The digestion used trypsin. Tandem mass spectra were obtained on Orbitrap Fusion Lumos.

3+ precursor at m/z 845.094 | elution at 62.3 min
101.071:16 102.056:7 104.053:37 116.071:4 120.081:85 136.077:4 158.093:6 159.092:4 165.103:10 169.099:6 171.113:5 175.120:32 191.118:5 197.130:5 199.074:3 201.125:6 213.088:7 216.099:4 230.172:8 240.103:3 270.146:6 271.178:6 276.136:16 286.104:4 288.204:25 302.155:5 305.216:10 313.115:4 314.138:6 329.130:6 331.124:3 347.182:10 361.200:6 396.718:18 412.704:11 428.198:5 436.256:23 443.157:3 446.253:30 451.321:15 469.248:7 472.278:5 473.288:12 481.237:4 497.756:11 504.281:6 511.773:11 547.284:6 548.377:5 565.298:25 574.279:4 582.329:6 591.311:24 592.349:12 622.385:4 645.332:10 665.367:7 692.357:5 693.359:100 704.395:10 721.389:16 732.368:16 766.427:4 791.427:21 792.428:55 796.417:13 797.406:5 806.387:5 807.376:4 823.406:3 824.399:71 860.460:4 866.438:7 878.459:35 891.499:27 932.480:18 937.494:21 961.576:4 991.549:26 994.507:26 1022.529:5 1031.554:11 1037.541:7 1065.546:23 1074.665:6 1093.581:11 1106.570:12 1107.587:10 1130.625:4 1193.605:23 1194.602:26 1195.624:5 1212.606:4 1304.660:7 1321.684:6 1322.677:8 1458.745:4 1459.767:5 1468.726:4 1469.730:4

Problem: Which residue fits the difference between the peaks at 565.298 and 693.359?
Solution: The spacing of 128.061 matches glutamine (Q), whose residue mass is 128.059.

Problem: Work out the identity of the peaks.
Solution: 175.120 -> y1 +R, 288.204 -> y2 +I, 504.281 -> y4 +SE, 591.311 -> y5 +S, 704.395 -> y6 +I, 791.427 -> y7 +S, 878.459 -> y8 +S, 991.549 -> y9 +L, 1106.570 -> y10 +D, 1193.605 -> y11 +S, 1468.726 -> y13 +FQ, 436.256 -> b1 +(+304.21)-M, 565.298 -> b2 +E, 693.359 -> b3 +Q, 824.399 -> b4 +M, 994.507 -> b6 +LG, 1065.546 -> b7 +A, 1212.606 -> b8 +F, 158.093 -> y1-NH3, 271.178 -> y2-NH3, 574.279 -> y5-NH3, 547.284 -> b2-H2O, 806.387 -> b4-H2O, 807.376 -> b4-NH3, 1194.602 -> b8-H2O, 665.367 -> a3, 1037.541 -> a7, 171.113 -> LG internal, 201.125 -> LS internal, 216.099 -> QS internal, 276.136 -> FQ internal, 302.155 -> MLG internal, 313.115 -> QSD-H2O internal, 331.124 -> QSD internal, 101.071 -> immonium Q, 102.056 -> immonium E, 104.053 -> immonium M, 120.081 -> immonium F, 305.216 -> cleaved tag, 1469.730 -> y13 isotope

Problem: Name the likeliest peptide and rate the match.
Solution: (+304.21)-MEQMLGAFQSDLSSISSEIR
Assignment confidence: confident
Lower-ranked matches: none in contention

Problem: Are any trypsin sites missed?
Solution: It has none.